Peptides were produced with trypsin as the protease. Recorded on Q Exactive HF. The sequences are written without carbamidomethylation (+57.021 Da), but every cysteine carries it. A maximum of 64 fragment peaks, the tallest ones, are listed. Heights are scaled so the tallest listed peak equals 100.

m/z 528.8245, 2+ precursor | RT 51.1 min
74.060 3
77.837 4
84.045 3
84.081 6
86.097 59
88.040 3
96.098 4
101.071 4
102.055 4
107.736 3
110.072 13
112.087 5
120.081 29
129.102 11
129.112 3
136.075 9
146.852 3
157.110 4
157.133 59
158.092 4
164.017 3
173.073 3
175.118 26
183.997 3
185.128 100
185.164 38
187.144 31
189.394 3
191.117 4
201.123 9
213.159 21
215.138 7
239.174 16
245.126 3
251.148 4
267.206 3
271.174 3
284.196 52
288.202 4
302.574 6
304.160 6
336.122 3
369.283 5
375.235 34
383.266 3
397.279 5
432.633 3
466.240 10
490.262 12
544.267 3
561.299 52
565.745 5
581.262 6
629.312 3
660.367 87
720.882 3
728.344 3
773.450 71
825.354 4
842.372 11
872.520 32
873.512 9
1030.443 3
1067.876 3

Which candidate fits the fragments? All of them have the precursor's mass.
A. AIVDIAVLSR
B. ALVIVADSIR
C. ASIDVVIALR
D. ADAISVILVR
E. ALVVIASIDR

B - ALVIVADSIR. b and y ions matched in the spectrum: 6 for A, 11 for B, 2 for C, 1 for D and 8 for E.

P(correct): 0.99
Fragment matches:
immonium L/I: 86.097
immonium D: 88.040
immonium R-17: 112.087
immonium R: 129.112
a2: 157.133
y1-17: 158.092
y1: 175.118
b2: 185.128
int LV-28: 185.164
int SI: 201.123
int LV: 213.159
y2-17: 271.174
b3: 284.196
y2: 288.202
a4: 369.283
y3: 375.235
int VIVA: 383.266
b4: 397.279
y4: 490.262
y5-17: 544.267
y5: 561.299
y6: 660.367
y7: 773.450
y8: 872.520